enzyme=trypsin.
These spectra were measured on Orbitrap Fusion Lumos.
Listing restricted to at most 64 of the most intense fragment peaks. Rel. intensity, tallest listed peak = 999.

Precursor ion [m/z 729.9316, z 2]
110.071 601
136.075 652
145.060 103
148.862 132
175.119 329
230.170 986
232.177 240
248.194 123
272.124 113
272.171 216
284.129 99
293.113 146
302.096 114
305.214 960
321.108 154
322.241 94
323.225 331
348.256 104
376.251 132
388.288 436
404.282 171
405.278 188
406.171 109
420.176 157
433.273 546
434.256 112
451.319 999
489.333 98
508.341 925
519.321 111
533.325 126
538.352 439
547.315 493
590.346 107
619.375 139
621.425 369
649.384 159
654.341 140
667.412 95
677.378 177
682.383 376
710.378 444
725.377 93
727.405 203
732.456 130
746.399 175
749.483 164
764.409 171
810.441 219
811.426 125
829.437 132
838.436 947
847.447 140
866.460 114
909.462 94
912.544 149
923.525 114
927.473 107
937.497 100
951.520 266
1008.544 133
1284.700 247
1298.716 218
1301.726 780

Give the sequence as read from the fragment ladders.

The neutral mass calculated from the precursor m/z 729.9316 and charge 2+ is 1457.849 Da.

y series (read from the C-terminus; start 19.018, water plus a proton):
y1 451.319: +432.301 = K(+304.21)
y2 508.341: +57.022 = G
y3 621.425: +113.084 = L/I
y4 749.483: +128.058 = Q
y5 912.544: +163.061 = Y
Whole peptide (MH+) minus the last y ion: 546.31 = maybe N + Q, after taking off the terminal +304.21; order not shown

b-ion ladder, read starting at the N-terminus, from a single proton (1.007):
b1 433.273: +432.266 = Q with the terminal +304.21
b2 547.315: +114.042 = N
b3 710.378: +163.063 = Y
b4 838.436: +128.058 = Q
b5 951.520: +113.084 = L/I
b6 1008.544: +57.024 = G
What is left from the last b ion to MH+ less water: 432.30 = K(+304.21)

So the match is [TMTpro]-QNYQIGK[TMTpro], and its mass works out to 1457.849 Da. The ladders do not distinguish L from I.

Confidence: 0.99
Fragment ions: y1 451.319 | whole tag 305.214 | b4 838.436 | y2 508.341 | immonium Y 136.075 | b1 433.273 | b2 547.315 | b3 710.378 | a3 682.383 | y3 621.425 | b5 951.520 | a4 810.441 | a1 405.278 | y4 749.483 | y5 912.544 | b6 1008.544 | y4-NH3 732.456 | a5 923.525 | a2 519.321 | internal NYQ 406.171